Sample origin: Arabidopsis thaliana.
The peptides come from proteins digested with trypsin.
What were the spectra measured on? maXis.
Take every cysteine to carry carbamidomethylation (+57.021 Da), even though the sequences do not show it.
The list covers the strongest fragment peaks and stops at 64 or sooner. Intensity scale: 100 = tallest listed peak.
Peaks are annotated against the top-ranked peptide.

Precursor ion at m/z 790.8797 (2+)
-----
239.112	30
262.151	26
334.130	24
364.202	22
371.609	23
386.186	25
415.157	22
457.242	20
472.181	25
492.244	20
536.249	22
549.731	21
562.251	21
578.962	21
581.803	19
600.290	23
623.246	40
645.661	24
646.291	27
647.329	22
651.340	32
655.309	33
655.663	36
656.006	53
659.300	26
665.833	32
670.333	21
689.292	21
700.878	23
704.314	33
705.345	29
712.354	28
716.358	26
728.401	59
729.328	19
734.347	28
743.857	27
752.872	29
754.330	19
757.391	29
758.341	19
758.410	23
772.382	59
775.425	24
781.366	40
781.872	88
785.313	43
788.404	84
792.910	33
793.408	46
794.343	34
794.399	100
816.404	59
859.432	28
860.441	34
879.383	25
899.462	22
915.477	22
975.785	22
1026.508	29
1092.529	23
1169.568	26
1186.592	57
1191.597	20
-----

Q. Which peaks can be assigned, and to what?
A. 262.15 -> y2+ +SR | 651.34 -> y5+ +FLE | 788.40 -> y6+ +H | 859.43 -> y7+ +A | 1186.59 -> y10+ +NNV | 623.25 -> b5+ | 386.19 -> y6-NH3++ | 1169.57 -> y10-NH3+ | 704.31 -> b6-H2O+ | 781.87 -> p-H2O++

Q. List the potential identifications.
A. EQHNNVAHFLESR - 99%